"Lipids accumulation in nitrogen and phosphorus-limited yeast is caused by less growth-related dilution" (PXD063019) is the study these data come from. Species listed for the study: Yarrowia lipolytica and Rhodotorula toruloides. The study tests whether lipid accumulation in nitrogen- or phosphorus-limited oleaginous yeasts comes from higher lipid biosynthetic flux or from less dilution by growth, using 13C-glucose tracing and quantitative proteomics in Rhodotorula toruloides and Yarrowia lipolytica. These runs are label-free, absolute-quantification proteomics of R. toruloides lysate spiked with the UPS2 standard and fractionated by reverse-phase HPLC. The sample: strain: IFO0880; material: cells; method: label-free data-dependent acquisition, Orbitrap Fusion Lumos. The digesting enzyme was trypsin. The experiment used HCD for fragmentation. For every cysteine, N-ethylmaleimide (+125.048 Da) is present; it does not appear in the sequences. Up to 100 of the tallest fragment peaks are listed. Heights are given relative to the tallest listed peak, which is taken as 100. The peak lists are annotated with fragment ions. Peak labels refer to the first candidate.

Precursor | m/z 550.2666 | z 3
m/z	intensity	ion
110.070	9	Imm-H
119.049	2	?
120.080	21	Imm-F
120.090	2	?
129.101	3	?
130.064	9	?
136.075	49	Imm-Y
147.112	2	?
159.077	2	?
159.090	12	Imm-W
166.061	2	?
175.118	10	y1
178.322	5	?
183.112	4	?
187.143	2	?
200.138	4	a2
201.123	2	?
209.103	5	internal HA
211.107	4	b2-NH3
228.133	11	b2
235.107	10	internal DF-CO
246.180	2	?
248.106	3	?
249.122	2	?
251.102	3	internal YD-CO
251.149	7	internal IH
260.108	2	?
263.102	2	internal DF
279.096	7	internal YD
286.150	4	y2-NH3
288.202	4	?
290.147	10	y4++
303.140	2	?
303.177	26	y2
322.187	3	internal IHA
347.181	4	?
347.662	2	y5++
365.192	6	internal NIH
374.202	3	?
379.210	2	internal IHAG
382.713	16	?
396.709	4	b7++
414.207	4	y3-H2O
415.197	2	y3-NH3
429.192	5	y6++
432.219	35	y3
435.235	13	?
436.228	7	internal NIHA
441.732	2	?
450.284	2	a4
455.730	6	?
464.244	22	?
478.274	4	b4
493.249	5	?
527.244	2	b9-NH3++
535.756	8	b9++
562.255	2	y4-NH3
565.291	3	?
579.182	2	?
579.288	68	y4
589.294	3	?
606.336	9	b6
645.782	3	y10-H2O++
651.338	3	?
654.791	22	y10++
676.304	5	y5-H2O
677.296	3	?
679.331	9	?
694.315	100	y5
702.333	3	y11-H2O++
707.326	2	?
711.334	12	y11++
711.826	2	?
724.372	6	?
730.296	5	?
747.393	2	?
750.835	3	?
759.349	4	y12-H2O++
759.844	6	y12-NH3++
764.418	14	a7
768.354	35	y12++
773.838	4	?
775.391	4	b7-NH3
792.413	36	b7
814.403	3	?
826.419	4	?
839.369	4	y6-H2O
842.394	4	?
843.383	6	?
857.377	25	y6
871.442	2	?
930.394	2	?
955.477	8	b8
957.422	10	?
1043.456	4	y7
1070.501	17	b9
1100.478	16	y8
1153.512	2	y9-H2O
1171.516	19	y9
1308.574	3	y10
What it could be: {"INIHAGWYDFEQR": 0.99}
Modified residues: none | Matched intensity: 78% | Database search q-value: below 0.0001 | Precursor neutral mass: 1647.778 Da | Stretches of unproven order: none